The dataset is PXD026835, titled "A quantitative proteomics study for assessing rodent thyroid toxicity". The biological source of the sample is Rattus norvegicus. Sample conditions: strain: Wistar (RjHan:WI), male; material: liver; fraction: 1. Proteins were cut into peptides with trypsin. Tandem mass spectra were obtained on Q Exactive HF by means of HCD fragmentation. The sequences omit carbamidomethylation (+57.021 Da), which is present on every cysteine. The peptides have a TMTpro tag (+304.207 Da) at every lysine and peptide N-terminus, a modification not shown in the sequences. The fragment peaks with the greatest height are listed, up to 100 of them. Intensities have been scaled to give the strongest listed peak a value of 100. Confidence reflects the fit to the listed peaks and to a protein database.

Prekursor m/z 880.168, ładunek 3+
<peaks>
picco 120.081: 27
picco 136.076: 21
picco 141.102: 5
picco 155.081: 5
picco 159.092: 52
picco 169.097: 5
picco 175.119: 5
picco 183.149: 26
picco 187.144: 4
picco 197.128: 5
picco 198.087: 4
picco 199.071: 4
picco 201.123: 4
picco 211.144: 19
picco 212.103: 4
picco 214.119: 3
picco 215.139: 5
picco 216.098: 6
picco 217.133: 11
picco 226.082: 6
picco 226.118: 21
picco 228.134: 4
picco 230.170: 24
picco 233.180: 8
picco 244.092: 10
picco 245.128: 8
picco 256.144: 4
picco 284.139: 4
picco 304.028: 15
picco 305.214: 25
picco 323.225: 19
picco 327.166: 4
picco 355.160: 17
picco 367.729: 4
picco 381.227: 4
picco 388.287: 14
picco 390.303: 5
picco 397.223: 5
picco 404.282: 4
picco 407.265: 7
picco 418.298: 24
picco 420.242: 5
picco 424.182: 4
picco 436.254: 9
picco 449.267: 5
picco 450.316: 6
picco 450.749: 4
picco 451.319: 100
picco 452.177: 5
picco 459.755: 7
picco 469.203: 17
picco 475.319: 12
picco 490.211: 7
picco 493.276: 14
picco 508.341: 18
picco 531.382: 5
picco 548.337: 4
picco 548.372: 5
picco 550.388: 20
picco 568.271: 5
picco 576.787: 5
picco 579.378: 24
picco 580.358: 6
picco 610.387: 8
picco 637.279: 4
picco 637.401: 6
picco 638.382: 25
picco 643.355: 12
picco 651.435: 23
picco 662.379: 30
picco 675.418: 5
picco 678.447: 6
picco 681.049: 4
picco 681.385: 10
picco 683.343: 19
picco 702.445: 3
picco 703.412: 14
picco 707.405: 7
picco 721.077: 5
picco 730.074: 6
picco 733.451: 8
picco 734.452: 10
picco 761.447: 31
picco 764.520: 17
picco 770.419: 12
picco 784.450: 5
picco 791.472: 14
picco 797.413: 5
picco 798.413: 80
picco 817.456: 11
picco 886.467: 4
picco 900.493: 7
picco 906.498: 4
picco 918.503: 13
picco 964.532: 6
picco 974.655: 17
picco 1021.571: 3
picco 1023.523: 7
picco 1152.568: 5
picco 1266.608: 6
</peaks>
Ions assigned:
451.32 y1 +K
550.39 y2 +V
651.44 y3 +T
764.52 y4 +L
974.66 y6 +PI
418.30 b1 +L
475.32 b2 +G
638.38 b3 +Y
798.41 b4 +C
1023.52 b6 +PQ
1152.57 b7 +E
1266.61 b8 +N
390.30 a1
610.39 a3
770.42 a4
355.16 internal PQE
397.22 internal LWP
469.20 internal PQEN
568.27 internal PQENV
136.08 Y immonium
159.09 W immonium
305.21 cleaved tag
Candidate: LGYCPQENVLWPILTVK
Probability: 99%
Elemental formula: C111[13C]14H198N24[15N]4O31S; Share of listed intensity explained: 42%; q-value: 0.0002; Observed mass: 2637.482 Da; Residues whose order the peaks leave open: P5-Q6, V9-W11, P12-I13